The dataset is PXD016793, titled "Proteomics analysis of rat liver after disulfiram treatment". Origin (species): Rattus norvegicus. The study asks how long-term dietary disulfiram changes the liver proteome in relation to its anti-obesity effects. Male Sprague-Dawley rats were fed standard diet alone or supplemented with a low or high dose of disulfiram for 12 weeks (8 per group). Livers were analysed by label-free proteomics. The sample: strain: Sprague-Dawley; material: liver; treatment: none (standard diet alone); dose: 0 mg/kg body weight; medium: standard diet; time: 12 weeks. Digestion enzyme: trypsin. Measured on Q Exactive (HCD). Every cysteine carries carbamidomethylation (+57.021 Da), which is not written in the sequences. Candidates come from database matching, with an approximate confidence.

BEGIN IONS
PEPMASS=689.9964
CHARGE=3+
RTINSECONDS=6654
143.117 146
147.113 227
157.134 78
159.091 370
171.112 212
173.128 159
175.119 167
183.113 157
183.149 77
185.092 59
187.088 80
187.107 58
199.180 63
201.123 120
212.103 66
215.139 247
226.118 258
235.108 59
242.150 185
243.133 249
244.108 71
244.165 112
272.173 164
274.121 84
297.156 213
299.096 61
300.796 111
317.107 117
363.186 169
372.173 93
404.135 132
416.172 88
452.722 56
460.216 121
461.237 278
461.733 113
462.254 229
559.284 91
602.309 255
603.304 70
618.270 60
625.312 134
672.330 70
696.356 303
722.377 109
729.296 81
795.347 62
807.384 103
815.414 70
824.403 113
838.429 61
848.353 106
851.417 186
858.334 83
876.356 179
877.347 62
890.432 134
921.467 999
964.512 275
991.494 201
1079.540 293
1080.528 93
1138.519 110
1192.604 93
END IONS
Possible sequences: {"LEETCGWLSAPQAYVSEK": 0.99}
Mods: only the fixed ones; Formula: C91H138N22O31S; Bonds covered: 11 of 17; Protein's organism: Rattus norvegicus; Neutral mass: 2066.967 Da; Stretches of unproven order: L1-E2, T4-W7, S9-A10, S16-E17
Fragment assignments: 147.11 y1, 159.09 immonium W, 173.13 internal-LS-CO, 183.11 internal-LS-H2O, 187.11 internal-VS, 201.12 internal-LS, 215.14 a2, 226.12 internal-PQ, 235.11 internal-AY, 243.13 b2, 244.11 internal-GW, 297.16 internal-APQ, 363.19 y3, 372.17 b3, 404.14 internal-CGW, 452.72 y8-NH3++, 460.22 internal-PQAY, 461.24 y8++, 462.25 y4, 559.28 internal-PQAYV, 625.31 y5, 696.36 y6, 807.38 y7-NH3, 824.40 y7, 848.35 a7, 858.33 b7-H2O, 876.36 b7, 921.47 y8, 1079.54 y10, 1192.60 y11